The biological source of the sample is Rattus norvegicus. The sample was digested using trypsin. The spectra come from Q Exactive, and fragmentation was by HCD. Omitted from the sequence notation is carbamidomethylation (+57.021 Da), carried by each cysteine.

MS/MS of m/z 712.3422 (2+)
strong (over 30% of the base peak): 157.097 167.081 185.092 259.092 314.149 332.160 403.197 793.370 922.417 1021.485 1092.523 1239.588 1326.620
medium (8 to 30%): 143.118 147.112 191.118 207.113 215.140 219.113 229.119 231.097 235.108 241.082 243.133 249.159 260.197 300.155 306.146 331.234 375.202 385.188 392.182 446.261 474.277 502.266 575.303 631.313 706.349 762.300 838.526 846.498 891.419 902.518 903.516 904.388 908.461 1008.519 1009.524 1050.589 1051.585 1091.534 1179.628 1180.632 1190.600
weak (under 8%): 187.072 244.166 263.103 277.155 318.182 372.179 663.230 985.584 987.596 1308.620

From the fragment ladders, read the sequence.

The neutral mass calculated from the precursor m/z 712.3422 and charge 2+ is 1422.670 Da.

The y ladder begins at 19.018 (water plus a proton) and is read from the C-terminus:
y1 147.112: +128.094 = K
y2 260.197: +113.085 = L/I
y3 331.234: +71.037 = A
y4 446.261: +115.027 = D
y5 575.303: +129.042 = E
y6 706.349: +131.046 = M
y7 793.370: +87.021 = S
y8 922.417: +129.047 = E
y9 1021.485: +99.068 = V
y10 1092.523: +71.038 = A
y11 1239.588: +147.065 = F
y12 1326.620: +87.032 = S
Remainder from the last y ion to MH+: 97.06 = P

b series, read from the N-terminus, beginning at a proton (1.007):
b2 185.092: +184.085 = a gap that may be P + S (this step gives no order)
b3 332.160: +147.068 = F
b4 403.197: +71.037 = A
b5 502.266: +99.069 = V
b6 631.313: +129.047 = E

The matching peptide is PSFAVESMEDALK; 1422.670 Da is its calculated mass. These steps cannot tell L from I.

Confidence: high
Fragment annotation:
ion	m/z
y(1)	147.112
a(2)	157.097
b(2)-H2O	167.081
b(2)	185.092
internal DA	187.072
internal FA-CO	191.118
internal SF-CO	207.113
internal FA	219.113
internal VE	229.119
internal SF	235.108
y(2)	260.197
internal AVE	300.155
internal SFA	306.146
b(3)-H2O	314.149
internal FAV	318.182
y(3)	331.234
b(3)	332.160
a(4)	375.202
b(4)-H2O	385.188
b(4)	403.197
y(4)	446.261
b(5)	502.266
y(5)	575.303
b(6)	631.313
y(6)	706.349
y(7)	793.370
y(8)	922.417
y(9)	1021.485
y(10)	1092.523
y(11)	1239.588
y(12)-H2O	1308.620
y(12)	1326.620